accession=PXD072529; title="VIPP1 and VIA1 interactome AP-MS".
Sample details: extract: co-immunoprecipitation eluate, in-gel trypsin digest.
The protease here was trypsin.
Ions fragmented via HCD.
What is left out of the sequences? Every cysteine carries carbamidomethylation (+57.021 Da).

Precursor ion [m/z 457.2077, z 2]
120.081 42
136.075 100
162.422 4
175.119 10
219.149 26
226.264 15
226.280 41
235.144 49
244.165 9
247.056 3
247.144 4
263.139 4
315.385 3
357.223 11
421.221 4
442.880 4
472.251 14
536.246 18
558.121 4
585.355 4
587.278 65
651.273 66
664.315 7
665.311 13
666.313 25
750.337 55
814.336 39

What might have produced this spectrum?
VYDDM[Oxidation]VR
P(correct): 0.99

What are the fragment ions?
imm(Y) = 136.075 | y(1) = 175.119 | a(2) = 235.144 | b(2) = 263.139 | y(3)-CH4SO = 357.223 | y(3) = 421.221 | y(4)-CH4SO = 472.251 | y(4) = 536.246 | y(5)-CH4SO = 587.278 | y(5) = 651.273 | y(6)-CH4SO = 750.337 | y(6) = 814.336

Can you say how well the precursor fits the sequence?
Theoretical m/z = 457.2078, thus error = -0.3 ppm.

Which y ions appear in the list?
y1, y3, y4, y5 and y6.